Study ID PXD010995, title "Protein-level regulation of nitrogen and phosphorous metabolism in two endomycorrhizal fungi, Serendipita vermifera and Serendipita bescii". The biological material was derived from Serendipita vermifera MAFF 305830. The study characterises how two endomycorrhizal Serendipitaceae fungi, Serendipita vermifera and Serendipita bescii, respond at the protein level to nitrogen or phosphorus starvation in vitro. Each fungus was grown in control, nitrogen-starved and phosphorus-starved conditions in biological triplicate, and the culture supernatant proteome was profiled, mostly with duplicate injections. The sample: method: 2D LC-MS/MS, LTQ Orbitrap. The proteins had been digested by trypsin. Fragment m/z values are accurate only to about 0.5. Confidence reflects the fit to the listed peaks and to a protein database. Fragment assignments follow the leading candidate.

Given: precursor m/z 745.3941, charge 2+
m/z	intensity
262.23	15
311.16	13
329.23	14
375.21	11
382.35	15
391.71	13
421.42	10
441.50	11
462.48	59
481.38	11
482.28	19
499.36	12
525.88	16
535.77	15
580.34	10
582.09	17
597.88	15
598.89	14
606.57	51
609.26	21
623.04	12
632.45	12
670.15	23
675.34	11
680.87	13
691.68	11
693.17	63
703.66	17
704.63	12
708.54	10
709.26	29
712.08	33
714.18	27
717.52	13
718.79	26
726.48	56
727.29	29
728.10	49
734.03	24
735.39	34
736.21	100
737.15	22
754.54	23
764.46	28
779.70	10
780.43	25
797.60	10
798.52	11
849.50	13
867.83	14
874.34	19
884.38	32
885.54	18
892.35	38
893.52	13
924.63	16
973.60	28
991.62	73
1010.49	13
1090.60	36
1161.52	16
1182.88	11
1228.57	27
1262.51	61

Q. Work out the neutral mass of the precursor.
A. 1488.774 Da, which is the difference m/z − 1.00728 multiplied by 2.

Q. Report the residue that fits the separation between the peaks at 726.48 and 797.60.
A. Gap: 71.12 | Match: alanine (A) | Residue mass: 71.04

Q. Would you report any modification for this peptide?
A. The answer is no.

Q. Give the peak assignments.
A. 736.21 = precursor-H2O 2+, 991.62 = y10, 693.17 = y7, 1262.51 = y13, 462.48 = y4, 726.48 = b7, 606.57 = y6, 892.35 = y9, 1090.60 = y11, 884.38 = b9, 727.29 = b7 M+1, 764.46 = y8, 1228.57 = b13, 780.43 = b8-NH3, 482.28 = b5-NH3, 885.54 = b9 M+1, 1161.52 = y12, 382.35 = b4-H2O, 262.23 = y2, 329.23 = b3, 893.52 = y9 M+1, 1010.49 = b11-H2O, 311.16 = b3-H2O, 499.36 = b5, 675.34 = y7-H2O, 481.38 = b5-H2O, 375.21 = y3, 708.54 = b7-H2O, 797.60 = b8, 580.34 = b6-H2O

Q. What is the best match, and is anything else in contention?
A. NLTAVVQASGSSLDK (confidence 99%)

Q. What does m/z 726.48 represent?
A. You are looking at b7 at m/z 726.48, which corresponds to the first 7 residues (NLTAVVQ), charge 1+.

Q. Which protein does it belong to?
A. YjgF-like protein (M408DRAFT_6517, A0A0C3B5V0), residues 59 to 73.

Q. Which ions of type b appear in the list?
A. b3, b5, b7, b8, b9 and b13.

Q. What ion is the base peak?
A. m/z 736.21 is precursor-H2O 2+: the whole peptide after loss of water.